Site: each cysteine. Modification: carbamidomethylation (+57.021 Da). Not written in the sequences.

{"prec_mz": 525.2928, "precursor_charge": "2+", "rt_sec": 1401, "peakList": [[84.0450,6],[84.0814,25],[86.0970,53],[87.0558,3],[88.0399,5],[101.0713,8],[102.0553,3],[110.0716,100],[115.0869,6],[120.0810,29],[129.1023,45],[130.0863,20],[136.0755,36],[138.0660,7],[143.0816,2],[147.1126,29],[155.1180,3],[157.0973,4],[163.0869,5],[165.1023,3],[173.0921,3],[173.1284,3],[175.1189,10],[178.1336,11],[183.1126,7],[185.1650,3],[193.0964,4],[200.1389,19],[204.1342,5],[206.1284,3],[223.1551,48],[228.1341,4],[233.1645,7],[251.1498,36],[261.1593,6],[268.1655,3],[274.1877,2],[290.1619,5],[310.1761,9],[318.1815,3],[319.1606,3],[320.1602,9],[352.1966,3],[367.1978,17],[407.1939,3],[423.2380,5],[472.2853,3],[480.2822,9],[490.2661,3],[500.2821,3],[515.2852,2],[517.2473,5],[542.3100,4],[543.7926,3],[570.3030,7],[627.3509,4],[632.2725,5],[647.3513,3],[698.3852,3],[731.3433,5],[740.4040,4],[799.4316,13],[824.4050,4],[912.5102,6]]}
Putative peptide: HLTAFLGYK, 0.99
Calculated monoisotopic mass: 1048.5706 Da
Interpreted peaks: 84.08 Imm-K-NH3; 86.10 Imm-L/I; 110.07 Imm-H; 120.08 Imm-F; 129.10 y1-H2O; 130.09 y1-NH3; 136.08 Imm-Y; 147.11 y1; 173.09 int. TA; 223.16 a2; 233.16 int. FL-CO; 251.15 b2; 261.16 int. FL; 310.18 y2; 318.18 int. FLG; 320.16 int. TAF; 352.20 b3; 367.20 y3; 423.24 b4; 480.28 y4; 542.31 a5; 570.30 b5; 627.35 y5; 698.39 y6; 740.40 b7; 799.43 y7; 912.51 y8

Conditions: Organism of origin: Homo sapiens. Sample details: material: lung tissue; clinical group: lung squamous cell carcinoma tumor; method: label-free LC-MS/MS, Q Exactive, basic reversed-phase fractionation; fraction: bRPLC fraction 11. The peptide ions were fragmented by HCD.